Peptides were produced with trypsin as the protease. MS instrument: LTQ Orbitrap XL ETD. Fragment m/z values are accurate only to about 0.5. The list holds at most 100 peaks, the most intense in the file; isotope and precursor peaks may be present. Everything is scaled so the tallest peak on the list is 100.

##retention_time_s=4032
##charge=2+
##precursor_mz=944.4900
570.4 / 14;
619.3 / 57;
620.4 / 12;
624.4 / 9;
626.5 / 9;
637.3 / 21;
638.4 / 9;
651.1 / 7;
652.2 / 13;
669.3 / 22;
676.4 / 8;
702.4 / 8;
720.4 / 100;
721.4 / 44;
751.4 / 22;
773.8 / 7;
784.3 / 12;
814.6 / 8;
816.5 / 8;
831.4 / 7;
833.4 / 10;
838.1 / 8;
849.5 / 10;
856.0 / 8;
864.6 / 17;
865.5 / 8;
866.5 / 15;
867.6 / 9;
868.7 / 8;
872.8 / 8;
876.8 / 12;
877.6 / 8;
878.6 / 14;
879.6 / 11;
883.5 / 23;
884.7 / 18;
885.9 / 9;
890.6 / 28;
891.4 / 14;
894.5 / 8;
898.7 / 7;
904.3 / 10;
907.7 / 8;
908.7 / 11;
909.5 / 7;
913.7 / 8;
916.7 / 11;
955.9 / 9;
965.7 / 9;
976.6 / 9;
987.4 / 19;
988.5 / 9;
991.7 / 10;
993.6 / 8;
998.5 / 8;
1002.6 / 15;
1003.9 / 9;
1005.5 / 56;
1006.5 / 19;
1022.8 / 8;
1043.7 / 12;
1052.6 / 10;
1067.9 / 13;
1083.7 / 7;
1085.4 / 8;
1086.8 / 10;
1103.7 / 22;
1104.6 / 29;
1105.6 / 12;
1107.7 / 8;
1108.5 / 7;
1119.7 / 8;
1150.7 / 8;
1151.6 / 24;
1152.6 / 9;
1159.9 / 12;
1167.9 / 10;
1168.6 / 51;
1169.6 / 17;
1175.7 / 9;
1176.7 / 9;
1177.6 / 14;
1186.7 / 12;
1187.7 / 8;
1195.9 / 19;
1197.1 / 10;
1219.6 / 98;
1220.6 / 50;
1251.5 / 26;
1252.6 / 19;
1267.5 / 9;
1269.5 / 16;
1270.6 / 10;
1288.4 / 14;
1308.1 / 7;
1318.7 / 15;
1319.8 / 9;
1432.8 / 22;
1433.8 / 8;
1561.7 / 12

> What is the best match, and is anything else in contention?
{"VNIENVDVS[+27.9949]GITPDIFK": "probable, 90%"}

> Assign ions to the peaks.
[(570.4, "b5"), (619.3, "y5"), (620.4, "y5 isotope"), (669.3, "b6"), (702.4, "y6-18"), (720.4, "y6"), (721.4, "y6 isotope"), (784.3, "b7"), (816.5, "y7-17"), (833.4, "y7"), (838.1, "y15^2"), (883.5, "b8"), (890.6, "y8"), (891.4, "y8 isotope"), (998.5, "b9"), (1005.5, "y9"), (1006.5, "y9 isotope"), (1104.6, "y10"), (1105.6, "y10 isotope"), (1150.7, "b11-18"), (1151.6, "b11-17"), (1152.6, "b11-17 isotope"), (1168.6, "b11"), (1169.6, "b11 isotope"), (1219.6, "y11"), (1220.6, "y11 isotope"), (1318.7, "y12"), (1319.8, "y12 isotope"), (1432.8, "y13"), (1433.8, "y13 isotope"), (1561.7, "y14")]

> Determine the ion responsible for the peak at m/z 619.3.
At m/z 619.3: y5, corresponding to the last 5 residues (PDIFK), charge 1+.

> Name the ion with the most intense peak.
m/z 720.4 is due to y6, that is, the last 6 residues (TPDIFK), charge 1+.

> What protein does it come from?
Putative 60S ribosomal protein L6 (C4B63_246g6, A0A2V2V043), residues 89 to 105; the same sequence is also encoded elsewhere (other genes: 2).